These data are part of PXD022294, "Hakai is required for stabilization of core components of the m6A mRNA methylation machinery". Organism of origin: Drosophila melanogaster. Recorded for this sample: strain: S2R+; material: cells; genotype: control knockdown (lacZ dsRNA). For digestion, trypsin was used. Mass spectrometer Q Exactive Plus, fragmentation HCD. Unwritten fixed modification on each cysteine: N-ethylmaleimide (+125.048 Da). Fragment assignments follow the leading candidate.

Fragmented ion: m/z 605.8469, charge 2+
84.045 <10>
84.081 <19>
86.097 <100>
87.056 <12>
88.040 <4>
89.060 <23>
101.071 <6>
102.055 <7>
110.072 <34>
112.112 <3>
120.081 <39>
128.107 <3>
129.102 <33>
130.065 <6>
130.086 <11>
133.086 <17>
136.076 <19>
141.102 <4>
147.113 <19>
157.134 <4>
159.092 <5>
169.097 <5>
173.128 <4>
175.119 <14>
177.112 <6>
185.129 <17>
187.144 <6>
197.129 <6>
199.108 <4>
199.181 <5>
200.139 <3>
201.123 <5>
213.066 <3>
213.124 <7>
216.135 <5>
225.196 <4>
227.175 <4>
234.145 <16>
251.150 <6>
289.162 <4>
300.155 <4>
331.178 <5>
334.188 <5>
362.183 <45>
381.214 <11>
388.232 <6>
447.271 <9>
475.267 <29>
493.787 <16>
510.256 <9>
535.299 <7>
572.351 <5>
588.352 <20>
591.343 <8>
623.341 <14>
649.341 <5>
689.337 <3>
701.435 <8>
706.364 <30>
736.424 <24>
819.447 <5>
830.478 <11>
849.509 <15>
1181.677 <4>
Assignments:
  84.045 a1
  84.081 immonium K-17
  86.097 immonium L/I
  101.071 immonium Q
  102.055 immonium E
  110.072 immonium H
  120.081 immonium F
  129.102 y1-18
  130.086 y1-17
  147.113 y1
  197.129 a2
  199.181 int. LL-28
  216.135 y2-18
  227.175 int. LL
  234.145 y2
  251.150 int. IH
  334.188 a3
  362.183 b3
  381.214 y3
  447.271 a4
  475.267 b4
  493.787 y8(2+)
  510.256 y4
  588.352 b5
  623.341 y5
  701.435 b6
  736.424 y6
  830.478 b7
  849.509 y7
Plausible peptides:
* [-17.0265]-QIHLLIEFSK: 0.99
Modified residues: cyclisation to pyroglutamate on the N-terminus
Mass error: +2.9 ppm
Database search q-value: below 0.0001
From protein: Autophagy-related protein 2 (Atg2, Q9VZX7)
Organism: Drosophila melanogaster
Precursor neutral mass: 1209.679 Da